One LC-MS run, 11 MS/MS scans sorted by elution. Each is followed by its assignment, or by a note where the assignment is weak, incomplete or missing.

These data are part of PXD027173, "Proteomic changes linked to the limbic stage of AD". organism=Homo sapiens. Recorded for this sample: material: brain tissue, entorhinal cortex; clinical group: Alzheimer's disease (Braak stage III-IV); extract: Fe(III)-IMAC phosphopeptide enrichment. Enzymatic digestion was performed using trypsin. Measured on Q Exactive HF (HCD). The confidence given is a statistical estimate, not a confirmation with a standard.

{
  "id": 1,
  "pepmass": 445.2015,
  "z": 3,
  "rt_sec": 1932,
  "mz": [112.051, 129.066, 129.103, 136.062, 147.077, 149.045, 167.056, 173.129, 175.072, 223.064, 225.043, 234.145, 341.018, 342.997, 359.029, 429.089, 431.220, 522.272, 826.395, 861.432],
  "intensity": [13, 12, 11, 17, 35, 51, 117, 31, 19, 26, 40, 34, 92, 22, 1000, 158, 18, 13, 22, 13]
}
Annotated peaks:
147.08: a2
234.15: y2
175.07: b2
431.22: y8-H3PO4++
861.43: y8-H3PO4
129.10: y1-H2O
Candidates:
* SSSIS[+79.9663]SIDKDSK | 45%
* SSSISS[+79.9663]IDKDSK | 35%
* other | 20%
Same sequence; the site is what is uncertain.
Source protein: Syntaxin-binding protein 5-like (STXBP5L, Q9Y2K9)
Position in protein: 818-829

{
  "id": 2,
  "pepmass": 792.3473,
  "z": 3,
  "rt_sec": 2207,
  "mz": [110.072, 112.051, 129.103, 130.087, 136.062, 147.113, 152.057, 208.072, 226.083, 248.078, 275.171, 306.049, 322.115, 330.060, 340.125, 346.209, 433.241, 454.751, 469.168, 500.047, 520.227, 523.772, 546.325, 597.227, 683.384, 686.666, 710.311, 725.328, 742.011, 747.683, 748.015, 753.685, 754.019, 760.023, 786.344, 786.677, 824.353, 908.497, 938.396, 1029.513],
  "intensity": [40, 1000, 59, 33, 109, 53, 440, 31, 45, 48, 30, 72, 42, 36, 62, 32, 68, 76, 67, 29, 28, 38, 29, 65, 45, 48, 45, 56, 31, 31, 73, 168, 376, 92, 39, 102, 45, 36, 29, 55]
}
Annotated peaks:
786.68: parent-NH3+++
454.75: y8++
433.24: y4
469.17: b4
597.23: b5
340.13: b3
129.10: y1-H2O
147.11: y1
226.08: b4-H2O++
710.31: b6
824.35: b7
683.38: y6
322.12: b3-H2O
110.07: imm(H)
786.34: parent-H2O+++
908.50: y8
130.09: y1-NH3
346.21: y3
275.17: y2
938.40: b8
546.33: y5
520.23: b9++
Candidates:
* DSHEQLNNTSSSS[+79.9663]PQHLSAQK | 55%
* DSHEQLNNTSSS[+79.9663]SPQHLSAQK | 15%
* DSHEQLNNTS[+79.9663]SSSPQHLSAQK | 10%
* DSHEQLNNTSS[+79.9663]SSPQHLSAQK | 10%
Same sequence; the site is what is uncertain.
Source protein: Potassium voltage-gated channel subfamily B member 2 (KCNB2, Q92953)
Position in protein: 519-539

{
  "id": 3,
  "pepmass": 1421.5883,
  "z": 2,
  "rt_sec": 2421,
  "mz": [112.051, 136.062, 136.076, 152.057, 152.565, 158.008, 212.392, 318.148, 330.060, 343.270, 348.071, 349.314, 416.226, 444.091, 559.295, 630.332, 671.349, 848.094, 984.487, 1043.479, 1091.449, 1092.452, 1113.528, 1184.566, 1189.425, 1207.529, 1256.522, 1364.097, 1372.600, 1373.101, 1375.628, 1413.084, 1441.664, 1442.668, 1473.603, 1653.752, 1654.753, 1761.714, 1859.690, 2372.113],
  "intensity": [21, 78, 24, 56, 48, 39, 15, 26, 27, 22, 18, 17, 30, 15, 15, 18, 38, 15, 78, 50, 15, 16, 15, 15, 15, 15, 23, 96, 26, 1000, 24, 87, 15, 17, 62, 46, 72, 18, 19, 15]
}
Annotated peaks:
1413.08: parent-NH3++
984.49: y10
1654.75: y16 iso1
1653.75: y16
1372.60: parent-H3PO4++
630.33: y7
1442.67: y14 iso1
1092.45: b11-H3PO4 iso1
1113.53: y11
1207.53: y24-NH3++
559.30: y6
1091.45: b11-H3PO4
1184.57: y12
1441.66: y14
1189.43: b11
Candidates:
* T[+79.9663]TESGSDSESKPDQEAEPQEAAGAQGR | 35%
* TTES[+79.9663]GSDSESKPDQEAEPQEAAGAQGR | 15%
* TTESGS[+79.9663]DSESKPDQEAEPQEAAGAQGR | 15%
* TTESGSDS[+79.9663]ESKPDQEAEPQEAAGAQGR | 10%
* other | 25%
Same sequence; the site is what is uncertain.

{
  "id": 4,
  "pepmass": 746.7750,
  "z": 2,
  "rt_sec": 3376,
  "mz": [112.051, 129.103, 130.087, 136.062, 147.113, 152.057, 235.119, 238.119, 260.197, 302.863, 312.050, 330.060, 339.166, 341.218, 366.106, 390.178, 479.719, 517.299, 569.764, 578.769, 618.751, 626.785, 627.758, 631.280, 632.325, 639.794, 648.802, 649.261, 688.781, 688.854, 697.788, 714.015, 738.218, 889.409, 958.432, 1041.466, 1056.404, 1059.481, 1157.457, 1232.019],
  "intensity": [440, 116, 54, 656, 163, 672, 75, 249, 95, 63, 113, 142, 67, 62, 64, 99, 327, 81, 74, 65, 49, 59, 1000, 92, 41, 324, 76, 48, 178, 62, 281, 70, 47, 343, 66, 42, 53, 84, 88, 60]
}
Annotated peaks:
627.76: y10++
889.41: y7
479.72: y8-H3PO4++
697.79: parent-H3PO4++
238.12: b3-H3PO4
147.11: y1
129.10: y1-H2O
260.20: y2
1157.46: y9
1059.48: y9-H3PO4
517.30: y4
339.17: b4-H3PO4
958.43: y8-H3PO4
578.77: y10-H3PO4++
366.11: int. PTS[+79.9663]
130.09: y1-NH3
1056.40: y8
618.75: y10-H2O++
738.22: int. PTS[+79.9663]PC[+57.0215]D
632.33: y5
Candidates:
* S[+79.9663]APTS[+79.9663]PC[+57.0215]DQEIK | 99%
Source protein: Protein kinase C epsilon type (PRKCE, Q02156)
Position in protein: 346-357

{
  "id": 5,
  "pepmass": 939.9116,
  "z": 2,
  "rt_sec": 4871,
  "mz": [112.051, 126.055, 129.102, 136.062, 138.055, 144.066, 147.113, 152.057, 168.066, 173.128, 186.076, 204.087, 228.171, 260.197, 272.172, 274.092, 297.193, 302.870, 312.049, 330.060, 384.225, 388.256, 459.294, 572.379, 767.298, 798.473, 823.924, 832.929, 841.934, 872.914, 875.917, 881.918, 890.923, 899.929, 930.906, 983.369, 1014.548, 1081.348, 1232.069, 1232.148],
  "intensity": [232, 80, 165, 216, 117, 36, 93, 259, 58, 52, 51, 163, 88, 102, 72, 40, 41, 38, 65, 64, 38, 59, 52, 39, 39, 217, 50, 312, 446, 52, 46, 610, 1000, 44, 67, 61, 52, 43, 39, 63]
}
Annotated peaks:
890.92: parent-H3PO4++
798.47: y7
129.10: y1-H2O
260.20: y2
147.11: y1
228.17: b2
930.91: parent-H2O++
983.37: b9-H3PO4
388.26: y3
1014.55: y9
459.29: y4
1081.35: b9
297.19: b3-H3PO4
572.38: y5
767.30: b7-H3PO4
384.23: b4-H3PO4
Candidates:
* KVS[+79.9663]SS[+79.9663]SESEPELAQLK | 30%
* KVS[+79.9663]SSS[+79.9663]ESEPELAQLK | 30%
* KVSS[+79.9663]S[+79.9663]SESEPELAQLK | 10%
* KVSSS[+79.9663]S[+79.9663]ESEPELAQLK | 10%
* other | 20%
Same sequence; the site is what is uncertain.

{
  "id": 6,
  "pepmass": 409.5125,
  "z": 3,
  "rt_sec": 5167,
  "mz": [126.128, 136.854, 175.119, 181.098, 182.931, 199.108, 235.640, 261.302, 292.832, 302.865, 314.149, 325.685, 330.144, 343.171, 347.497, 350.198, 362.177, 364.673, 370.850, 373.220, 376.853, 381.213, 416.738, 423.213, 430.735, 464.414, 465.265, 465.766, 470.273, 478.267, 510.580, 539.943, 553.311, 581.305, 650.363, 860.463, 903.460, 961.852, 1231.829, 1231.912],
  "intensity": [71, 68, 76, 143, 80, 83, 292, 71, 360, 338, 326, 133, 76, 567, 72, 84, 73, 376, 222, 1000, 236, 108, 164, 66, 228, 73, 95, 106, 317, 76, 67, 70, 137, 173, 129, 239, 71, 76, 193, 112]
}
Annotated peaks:
373.22: y3
470.27: y4
235.64: y4++
376.85: parent-H3PO4+++
181.10: b2-H3PO4
553.31: y5-H3PO4
325.69: y6-H3PO4++
650.36: y6-H3PO4
381.21: b4-H3PO4
175.12: y1
478.27: b5-H3PO4
Candidates:
* T[+79.9663]PSLPT[+79.9663]PPTR | 60%
* TPS[+79.9663]LPT[+79.9663]PPTR | 35%
Same sequence; the site is what is uncertain.
Source protein: Microtubule-associated protein tau (MAPT, P10636)
Position in protein: 529-538

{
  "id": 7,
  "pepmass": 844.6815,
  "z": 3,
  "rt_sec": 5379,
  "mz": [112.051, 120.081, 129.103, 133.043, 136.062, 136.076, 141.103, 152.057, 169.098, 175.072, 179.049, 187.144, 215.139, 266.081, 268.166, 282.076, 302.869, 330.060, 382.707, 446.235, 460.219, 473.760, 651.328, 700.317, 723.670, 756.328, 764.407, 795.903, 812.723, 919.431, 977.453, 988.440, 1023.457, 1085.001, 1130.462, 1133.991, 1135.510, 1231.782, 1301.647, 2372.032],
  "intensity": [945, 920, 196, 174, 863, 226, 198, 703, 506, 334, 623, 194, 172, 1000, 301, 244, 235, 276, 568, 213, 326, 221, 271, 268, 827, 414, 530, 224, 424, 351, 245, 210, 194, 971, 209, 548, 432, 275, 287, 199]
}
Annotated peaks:
266.08: y2
1085.00: b22-H3PO4++
179.05: y1
1133.99: b22++
1130.46: y10
187.14: a2
133.04: imm(C(cam))
215.14: b2
Candidates:
* TLSQSSESGTLS[+79.9663]SGPPGHTM[+15.9949]EVSC[+57.0215] | 15%
* TLSQSSESGTLSS[+79.9663]GPPGHTM[+15.9949]EVSC[+57.0215] | 15%
* TLSQS[+79.9663]SESGTLSSGPPGHTM[+15.9949]EVSC[+57.0215] | 5%
* TLSQSS[+79.9663]ESGTLSSGPPGHTM[+15.9949]EVSC[+57.0215] | 5%
* other | 60%
Same sequence; the site is what is uncertain.

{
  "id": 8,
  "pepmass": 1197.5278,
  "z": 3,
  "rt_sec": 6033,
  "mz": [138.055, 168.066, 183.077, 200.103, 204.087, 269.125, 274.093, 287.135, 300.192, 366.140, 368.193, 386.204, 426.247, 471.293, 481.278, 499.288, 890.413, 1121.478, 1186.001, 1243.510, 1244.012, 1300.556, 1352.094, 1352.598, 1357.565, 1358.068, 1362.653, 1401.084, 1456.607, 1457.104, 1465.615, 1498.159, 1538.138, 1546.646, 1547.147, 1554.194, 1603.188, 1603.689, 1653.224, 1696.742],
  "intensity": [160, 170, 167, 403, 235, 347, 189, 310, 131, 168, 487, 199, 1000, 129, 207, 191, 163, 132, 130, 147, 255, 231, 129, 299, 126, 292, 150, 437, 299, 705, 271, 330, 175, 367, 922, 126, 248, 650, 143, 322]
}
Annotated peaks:
426.25: y4
1547.15: y28++ iso1
1457.10: y27-NH3++ iso1
1603.69: y29++ iso1
368.19: b4-H2O
1401.08: y26++
200.10: b2
1546.65: y28++
269.13: b3-H2O
287.14: b3
1352.60: y26-H3PO4++ iso1
1456.61: y27-NH3++
1358.07: y25++ iso1
1244.01: y23++ iso1
1603.19: y29++
481.28: b5-H2O
386.20: b4
499.29: b5
1538.14: y28-NH3++
183.08: b2-NH3
890.41: y8
1362.65: y13
1243.51: y23++
1121.48: y21++
300.19: int. SVL
1186.00: y22++
1352.09: y26-H3PO4++
471.29: a5
1357.57: y25++
1554.19: y29-H3PO4++
Candidates:
* AQSVLYQSDLDESESC[+57.0215]TAEDGATSRPLSS[+79.9663]PPGR | 75%
* AQSVLYQSDLDESESC[+57.0215]TAEDGATSRPLS[+79.9663]SPPGR | 15%
Same sequence; the site is what is uncertain.
Source protein: Adhesion G protein-coupled receptor L1 (ADGRL1, O94910)
Position in protein: 1349-1381

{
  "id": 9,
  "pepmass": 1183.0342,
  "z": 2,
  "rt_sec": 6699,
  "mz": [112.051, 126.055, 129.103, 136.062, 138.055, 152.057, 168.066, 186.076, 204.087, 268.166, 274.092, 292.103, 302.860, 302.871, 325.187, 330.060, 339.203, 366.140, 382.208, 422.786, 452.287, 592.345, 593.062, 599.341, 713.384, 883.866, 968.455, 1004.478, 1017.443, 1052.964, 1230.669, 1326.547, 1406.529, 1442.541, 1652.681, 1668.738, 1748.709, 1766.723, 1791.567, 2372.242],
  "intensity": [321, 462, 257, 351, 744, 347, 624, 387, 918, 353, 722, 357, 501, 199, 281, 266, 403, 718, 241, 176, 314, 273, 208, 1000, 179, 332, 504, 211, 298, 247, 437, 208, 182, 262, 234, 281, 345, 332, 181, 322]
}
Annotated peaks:
599.34: y6
968.46: b21-H3PO4++
339.20: int. PAVA
268.17: int. PAV
1748.71: b18-H2O
883.87: b18++
1766.72: b18
452.29: int. PAVAL
1017.44: b21++
325.19: int. PIN
1668.74: b18-H3PO4
592.35: int. PINPAV
1442.54: b15
1052.96: b22++
382.21: int. NPAV
1652.68: b17
713.38: y7
Candidates:
* EKEAAGGNDS[+79.9663]SGATSPINPAVALE | 25%
* EKEAAGGNDSS[+79.9663]GATSPINPAVALE | 15%
* EKEAAGGNDSSGATS[+79.9663]PINPAVALE | 15%
* other | 45%
Same sequence; the site is what is uncertain.

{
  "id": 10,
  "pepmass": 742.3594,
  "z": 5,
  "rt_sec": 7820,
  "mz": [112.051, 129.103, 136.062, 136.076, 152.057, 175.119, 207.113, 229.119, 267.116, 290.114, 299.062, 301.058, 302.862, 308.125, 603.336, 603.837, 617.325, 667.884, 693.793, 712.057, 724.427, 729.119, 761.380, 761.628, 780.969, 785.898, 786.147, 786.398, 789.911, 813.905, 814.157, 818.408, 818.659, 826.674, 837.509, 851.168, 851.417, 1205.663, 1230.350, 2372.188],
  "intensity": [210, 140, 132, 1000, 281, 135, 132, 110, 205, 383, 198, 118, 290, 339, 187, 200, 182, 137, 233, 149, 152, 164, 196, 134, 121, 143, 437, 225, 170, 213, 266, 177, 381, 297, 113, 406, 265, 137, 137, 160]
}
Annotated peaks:
136.08: imm(Y)
290.11: b3-H2O
308.13: b3
603.84: y11++ iso1
603.34: y11++
617.33: y5
1205.66: y11
175.12: y1
Candidates:
* GSYMEVEDNRS[+79.9663]QVETDDLILKPGVVHVIDVDR | 35%
* GSYMEVEDNRSQVET[+79.9663]DDLILKPGVVHVIDVDR | 20%
* GS[+79.9663]YMEVEDNRSQVETDDLILKPGVVHVIDVDR | 5%
* other | 40%
Same sequence; the site is what is uncertain.

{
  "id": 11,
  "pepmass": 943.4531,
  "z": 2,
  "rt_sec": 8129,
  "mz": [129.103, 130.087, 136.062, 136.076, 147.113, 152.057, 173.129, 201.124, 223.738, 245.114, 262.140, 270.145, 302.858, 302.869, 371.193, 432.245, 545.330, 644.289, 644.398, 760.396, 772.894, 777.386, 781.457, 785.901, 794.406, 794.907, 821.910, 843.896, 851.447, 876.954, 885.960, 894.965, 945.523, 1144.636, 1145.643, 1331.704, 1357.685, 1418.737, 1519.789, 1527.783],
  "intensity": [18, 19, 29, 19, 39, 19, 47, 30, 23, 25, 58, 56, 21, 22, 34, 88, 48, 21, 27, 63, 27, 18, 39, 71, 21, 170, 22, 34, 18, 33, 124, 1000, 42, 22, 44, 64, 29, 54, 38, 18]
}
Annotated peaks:
432.25: y4
262.14: y2
270.15: b3-H3PO4
545.33: y5
173.13: a2
781.46: y7
147.11: y1
371.19: b4-H3PO4
201.12: b2
644.40: y6
245.11: y2-NH3
1144.64: y10
644.29: b7-H3PO4
794.41: y15-H3PO4++
130.09: y1-NH3
136.08: imm(Y)
129.10: y1-H2O
Candidates:
* SLS[+79.9663]TSGESLYHVLGLDK | 70%
* SLST[+79.9663]SGESLYHVLGLDK | 15%
* SLSTS[+79.9663]GESLYHVLGLDK | 10%
Same sequence; the site is what is uncertain.
Source protein: DnaJ homolog subfamily C member 5 (DNAJC5, Q9H3Z4)
Position in protein: 8-24